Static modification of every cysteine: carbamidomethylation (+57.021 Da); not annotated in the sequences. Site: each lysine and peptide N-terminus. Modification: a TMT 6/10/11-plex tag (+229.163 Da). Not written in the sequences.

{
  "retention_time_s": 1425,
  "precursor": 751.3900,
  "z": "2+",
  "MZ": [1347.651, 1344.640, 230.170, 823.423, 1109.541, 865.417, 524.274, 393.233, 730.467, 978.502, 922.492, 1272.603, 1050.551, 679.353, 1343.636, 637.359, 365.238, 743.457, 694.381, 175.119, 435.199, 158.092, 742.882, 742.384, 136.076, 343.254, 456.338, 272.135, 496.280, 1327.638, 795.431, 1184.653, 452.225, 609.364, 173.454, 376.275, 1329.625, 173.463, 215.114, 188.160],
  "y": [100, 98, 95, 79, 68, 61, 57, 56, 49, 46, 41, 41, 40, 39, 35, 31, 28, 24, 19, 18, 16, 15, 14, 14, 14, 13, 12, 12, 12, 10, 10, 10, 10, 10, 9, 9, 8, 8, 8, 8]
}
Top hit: YMIGEVQYGGR (confidence 0.99)
Modifications: only the fixed ones | Molecular formula: C64[13C]4H105N16[15N]O19S | Cleavages seen: 8 of 10 | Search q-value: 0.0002 | Source protein: Dynein axonemal heavy chain 8 (DNAH8, Q96JB1) | Observed mass: 1500.765 Da | Order not fixed by the main ion series: Y8-G10
Assigned peaks:
175.119: y1
452.225: y4
679.353: y6
865.417: y8
978.502: y9
1109.541: y10
393.233: b1
524.274: b2
637.359: b3
694.381: b4
823.423: b5
922.492: b6
1050.551: b7
158.092: y1-NH3
215.114: y2-NH3
272.135: y3-NH3
435.199: y4-NH3
365.238: a1
496.280: a2
609.364: a3
795.431: a5
742.384: precursor-H2O++
742.882: precursor-NH3++
136.076: immonium Y
230.170: tag ion

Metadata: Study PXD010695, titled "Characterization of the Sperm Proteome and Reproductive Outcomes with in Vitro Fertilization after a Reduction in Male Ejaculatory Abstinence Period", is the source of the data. Origin (species): Homo sapiens. Digestion protease: trypsin. Instrument and fragmentation method: Orbitrap Fusion, HCD.